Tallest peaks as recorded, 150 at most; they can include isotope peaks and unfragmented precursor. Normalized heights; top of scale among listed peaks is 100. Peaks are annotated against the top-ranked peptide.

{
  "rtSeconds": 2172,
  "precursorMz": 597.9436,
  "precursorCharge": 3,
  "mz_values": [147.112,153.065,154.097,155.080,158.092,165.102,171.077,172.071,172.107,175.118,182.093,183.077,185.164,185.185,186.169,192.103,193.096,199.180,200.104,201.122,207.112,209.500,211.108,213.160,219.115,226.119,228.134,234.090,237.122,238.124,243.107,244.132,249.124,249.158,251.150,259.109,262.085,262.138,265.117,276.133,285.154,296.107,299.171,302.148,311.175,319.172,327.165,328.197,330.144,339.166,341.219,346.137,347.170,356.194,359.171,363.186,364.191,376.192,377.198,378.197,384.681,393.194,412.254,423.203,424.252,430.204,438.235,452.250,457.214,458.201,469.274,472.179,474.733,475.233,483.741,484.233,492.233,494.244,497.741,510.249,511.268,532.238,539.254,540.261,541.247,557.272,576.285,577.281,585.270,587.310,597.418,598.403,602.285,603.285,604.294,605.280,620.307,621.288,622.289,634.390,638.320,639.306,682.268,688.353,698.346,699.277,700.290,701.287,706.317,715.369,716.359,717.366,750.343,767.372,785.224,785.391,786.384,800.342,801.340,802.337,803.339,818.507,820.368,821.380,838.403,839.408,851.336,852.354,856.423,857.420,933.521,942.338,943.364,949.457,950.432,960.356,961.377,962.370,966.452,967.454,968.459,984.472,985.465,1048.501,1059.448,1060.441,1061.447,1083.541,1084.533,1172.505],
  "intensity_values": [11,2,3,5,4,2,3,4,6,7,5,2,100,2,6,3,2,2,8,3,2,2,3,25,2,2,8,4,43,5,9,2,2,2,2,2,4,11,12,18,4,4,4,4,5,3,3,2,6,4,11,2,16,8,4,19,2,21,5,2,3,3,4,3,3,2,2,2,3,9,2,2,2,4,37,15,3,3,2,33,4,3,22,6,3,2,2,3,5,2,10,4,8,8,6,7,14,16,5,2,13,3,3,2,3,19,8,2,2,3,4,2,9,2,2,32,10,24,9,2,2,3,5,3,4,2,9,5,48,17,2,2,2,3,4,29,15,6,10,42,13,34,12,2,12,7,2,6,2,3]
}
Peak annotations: y(1) +R = 175.118; y(3) +GS = 319.172; y(4) +G = 376.192; y(5) +Y = 539.254; y(6) +C[Carbamidomethyl] = 699.277; y(7) +T = 800.342; y(8) +C[Carbamidomethyl] = 960.356; y(9) +V = 1059.448; y(10) +L = 1172.505; b(2) +TY = 265.117; b(3) +L = 378.197; b(6) +GNA = 620.307; y(1)-NH3 = 158.092; y(3)-NH3 = 302.148; y(4)-NH3 = 359.171; y(6)-NH3 = 682.268; y(8)-H2O = 942.338; y(8)-NH3(2+) = 472.179; b(5)-NH3 = 532.238; b(6)-H2O = 602.285; b(7)-H2O = 715.369; b(7)-NH3 = 716.359; a(2) = 237.122; internal GNA = 243.107; internal LGN = 285.154; internal NAL = 299.171; internal LGNA = 356.194; a(2) iso1 = 238.124; y(4) iso1 = 377.198; y(5) iso1 = 540.261; b(7)-NH3 iso1 = 717.366; y(7) iso1 = 801.340; y(7) iso2 = 802.337; y(7) iso3 = 803.339
Possible sequences:
1) TYLGNALVC[Carbamidomethyl]TC[Carbamidomethyl]YGGSR, confident
Mods: carbamidomethylation on C9 and carbamidomethylation on C11
Molecular formula: C75H118N22O25S2
Error: +0.5 ppm
Intensity explained: 25%
Cleavages seen: 11 of 15
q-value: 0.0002
Protein: Fibronectin (FN1, P02751)
Neutral mass: 1790.809 Da
Likely interfering peptide: LVQAFQFTDK, charge 2, m/z 598.81; its peaks: y(1) = 147.112; b(2) = 213.160; y(2) = 262.138; b(3) = 341.219; y(3) = 363.186; b(4) = 412.254; y(4) = 510.249; y(8) = 984.472; y(9) = 1083.541

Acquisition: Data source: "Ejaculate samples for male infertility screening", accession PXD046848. Biological source: Homo sapiens. Experimental condition: material: seminal plasma; clinical group: healthy normozoospermic fertile. The peptides come from proteins digested with trypsin. The measurements were made on Q Exactive HF.